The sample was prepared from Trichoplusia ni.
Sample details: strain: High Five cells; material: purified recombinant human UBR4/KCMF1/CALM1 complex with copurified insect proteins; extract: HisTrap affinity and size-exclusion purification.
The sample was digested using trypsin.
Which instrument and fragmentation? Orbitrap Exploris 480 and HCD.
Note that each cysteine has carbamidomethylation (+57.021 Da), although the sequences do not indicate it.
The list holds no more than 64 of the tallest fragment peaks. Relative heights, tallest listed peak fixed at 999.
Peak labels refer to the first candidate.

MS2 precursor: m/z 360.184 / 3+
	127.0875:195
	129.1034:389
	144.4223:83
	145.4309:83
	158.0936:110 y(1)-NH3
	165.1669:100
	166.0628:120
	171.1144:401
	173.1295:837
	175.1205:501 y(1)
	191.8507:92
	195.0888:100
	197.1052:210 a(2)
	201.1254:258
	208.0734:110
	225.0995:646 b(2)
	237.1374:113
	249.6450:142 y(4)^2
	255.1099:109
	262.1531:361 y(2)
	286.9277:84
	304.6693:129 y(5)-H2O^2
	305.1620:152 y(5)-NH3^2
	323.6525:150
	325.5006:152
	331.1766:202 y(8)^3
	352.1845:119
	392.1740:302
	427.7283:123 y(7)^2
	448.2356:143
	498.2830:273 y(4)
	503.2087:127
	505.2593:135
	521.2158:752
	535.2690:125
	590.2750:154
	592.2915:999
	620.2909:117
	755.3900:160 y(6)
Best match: SHVEQHVSR
P(correct): 0.99
Modifications: none
Molecular formula: C44H71N17O15
Organism: Trichoplusia ni
Precursor neutral mass: 1077.530 Da
Order taken from the database: E4-Q5, H6-V7